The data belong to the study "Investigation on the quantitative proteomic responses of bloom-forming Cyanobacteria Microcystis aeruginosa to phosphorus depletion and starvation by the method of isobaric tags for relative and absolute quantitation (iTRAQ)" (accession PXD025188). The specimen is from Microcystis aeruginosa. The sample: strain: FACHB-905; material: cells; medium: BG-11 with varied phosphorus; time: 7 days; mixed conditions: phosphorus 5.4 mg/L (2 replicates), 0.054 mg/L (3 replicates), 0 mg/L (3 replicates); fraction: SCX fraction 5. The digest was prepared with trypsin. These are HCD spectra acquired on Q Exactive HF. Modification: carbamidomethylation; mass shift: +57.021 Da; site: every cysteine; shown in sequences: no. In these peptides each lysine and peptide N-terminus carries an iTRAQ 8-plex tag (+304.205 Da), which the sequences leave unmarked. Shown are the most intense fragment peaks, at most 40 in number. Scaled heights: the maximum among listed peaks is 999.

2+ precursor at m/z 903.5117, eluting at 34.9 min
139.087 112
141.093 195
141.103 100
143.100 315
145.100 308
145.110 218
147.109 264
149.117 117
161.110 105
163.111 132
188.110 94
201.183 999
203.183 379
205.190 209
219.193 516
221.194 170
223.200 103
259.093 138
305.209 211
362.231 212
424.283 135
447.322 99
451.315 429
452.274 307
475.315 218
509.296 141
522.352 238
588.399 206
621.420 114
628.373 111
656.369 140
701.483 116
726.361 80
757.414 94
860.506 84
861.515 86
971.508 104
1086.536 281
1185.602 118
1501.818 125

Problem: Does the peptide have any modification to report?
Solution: Yes, it bears deamidation on N6 and deamidation on N7.

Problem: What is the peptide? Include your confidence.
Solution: FGFTVN(deam)N(deam)VVAK (prob. 0.95)

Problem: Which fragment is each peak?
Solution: 305.21 (whole tag) | 424.28 (a1+) | 451.32 (y1+) | 452.27 (b1+) | 509.30 (b2+) | 522.35 (y2+) | 621.42 (y3+) | 628.37 (a3+) | 656.37 (b3+) | 757.41 (b4+) | 971.51 (b6+) | 1086.54 (b7+) | 1185.60 (b8+)